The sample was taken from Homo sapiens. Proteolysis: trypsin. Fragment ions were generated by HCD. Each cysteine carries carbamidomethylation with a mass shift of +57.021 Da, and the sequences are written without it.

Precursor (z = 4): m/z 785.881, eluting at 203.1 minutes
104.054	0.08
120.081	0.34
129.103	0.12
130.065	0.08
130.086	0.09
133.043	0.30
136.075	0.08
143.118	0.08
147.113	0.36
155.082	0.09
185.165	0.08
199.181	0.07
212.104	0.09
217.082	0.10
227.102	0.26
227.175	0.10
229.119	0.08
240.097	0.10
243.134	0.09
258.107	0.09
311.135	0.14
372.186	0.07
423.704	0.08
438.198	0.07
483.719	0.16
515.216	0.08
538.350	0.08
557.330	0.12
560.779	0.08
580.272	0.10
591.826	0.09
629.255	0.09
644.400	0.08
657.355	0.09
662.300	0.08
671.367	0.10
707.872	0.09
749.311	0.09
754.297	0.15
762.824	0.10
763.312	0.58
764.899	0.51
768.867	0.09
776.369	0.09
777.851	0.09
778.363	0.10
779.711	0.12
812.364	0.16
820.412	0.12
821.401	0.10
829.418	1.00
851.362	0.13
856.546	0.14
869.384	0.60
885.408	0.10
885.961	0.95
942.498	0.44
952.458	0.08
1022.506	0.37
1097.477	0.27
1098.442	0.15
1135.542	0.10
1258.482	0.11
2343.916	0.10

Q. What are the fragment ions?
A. {"imm. M": 104.054, "y1-H2O+": 129.103, "y1-NH3+": 130.086, "imm. C(cam)": 133.043, "y1+": 147.113, "internal GP": 155.082, "internal LI-CO": 199.181, "internal NP": 212.104, "internal SE": 217.082, "internal PE": 227.102, "internal LI": 227.175, "internal EI": 243.134, "b9++": 483.719, "y5+": 557.330, "b5+": 580.272, "y11-NH3++": 591.826, "b11++": 629.255, "y12++": 657.355, "y6+": 671.367, "y13++": 707.872, "y14++": 764.899, "b7+": 812.364, "y15-H2O++": 820.412, "y15++": 829.418, "b8-H2O+": 851.362, "b8+": 869.384, "y16++": 885.961, "y17++": 942.498, "y18++": 1022.506, "b10+": 1097.477}

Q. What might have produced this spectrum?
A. [Acetyl]-ASEIHMTGPMCLIENTNGRLMANPEALK
Certainty: 99%

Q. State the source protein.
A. Guanylate-binding protein 1 (GBP1, P32455), residues 2 to 29.